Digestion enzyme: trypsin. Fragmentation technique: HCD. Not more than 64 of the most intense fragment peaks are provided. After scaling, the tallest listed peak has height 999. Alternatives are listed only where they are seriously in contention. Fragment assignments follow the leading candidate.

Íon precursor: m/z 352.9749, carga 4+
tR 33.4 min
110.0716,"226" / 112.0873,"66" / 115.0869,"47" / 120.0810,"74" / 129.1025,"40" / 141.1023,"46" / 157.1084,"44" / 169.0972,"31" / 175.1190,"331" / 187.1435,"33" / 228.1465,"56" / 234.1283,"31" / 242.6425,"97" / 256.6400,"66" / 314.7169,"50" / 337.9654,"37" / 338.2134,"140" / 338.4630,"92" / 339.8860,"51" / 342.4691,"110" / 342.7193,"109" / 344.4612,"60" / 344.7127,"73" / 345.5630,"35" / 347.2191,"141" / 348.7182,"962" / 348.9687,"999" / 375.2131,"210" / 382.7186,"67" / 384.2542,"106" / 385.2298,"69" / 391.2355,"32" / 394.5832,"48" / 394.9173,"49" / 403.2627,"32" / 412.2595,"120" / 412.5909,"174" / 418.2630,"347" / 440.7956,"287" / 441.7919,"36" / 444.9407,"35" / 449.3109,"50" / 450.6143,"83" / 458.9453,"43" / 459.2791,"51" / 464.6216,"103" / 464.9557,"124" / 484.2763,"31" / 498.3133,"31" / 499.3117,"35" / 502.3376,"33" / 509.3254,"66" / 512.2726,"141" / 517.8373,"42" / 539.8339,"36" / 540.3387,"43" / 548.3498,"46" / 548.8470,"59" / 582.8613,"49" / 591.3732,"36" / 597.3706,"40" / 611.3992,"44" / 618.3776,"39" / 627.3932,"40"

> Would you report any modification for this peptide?
No, there is none to report.

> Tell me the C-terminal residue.
R (arginine).

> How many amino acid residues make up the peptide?
Peptide length = 11 residues.

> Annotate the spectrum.
175.1190 is y1 +R; 314.7169 is y5++; 449.3109 is y7++ +IR; 517.8373 is y8++ +H; 345.5630 is y8+++; 591.3732 is y9++ +F; 394.5832 is y9+++; 418.2630 is y10+++ +A; 228.1465 is b2 +RA; 375.2131 is b3 +F; 512.2726 is b4 +H; 256.6400 is b4++; 391.2355 is b6++ +IR; 539.8339 is b9++ +LIA; 412.2595 is b10+++ +R; 157.1084 is y1-H2O; 385.2298 is y3-NH3; 498.3133 is y4-NH3; 611.3992 is y5-NH3; 384.2542 is y6-NH3++; 440.7956 is y7-NH3++; 509.3254 is y8-NH3++; 582.8613 is y9-NH3++; 618.3776 is y10-NH3++; 382.7186 is b6-NH3++; 347.2191 is a3; 484.2763 is a4; 348.7182 is precursor-NH3++++; 110.0716 is immonium H; 112.0873 is immonium R-NH3; 120.0810 is immonium F; 348.9687 is precursor-NH3++++ isotope; 394.9173 is y9+++ isotope; 412.5909 is b10+++ isotope; 540.3387 is b9++ isotope

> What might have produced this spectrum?
RAFHIRLIARR - secure

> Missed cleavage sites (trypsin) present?
Total missed: 3 (after R1, R6 and R10).

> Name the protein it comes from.
Peroxisomal acyl-coenzyme A oxidase 2 (ACOX2, Q99424), residues 83 to 93.

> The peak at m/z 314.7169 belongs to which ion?
The identity of the m/z 314.7169 peak is y5++: the last 5 residues (LIARR), charge 2+.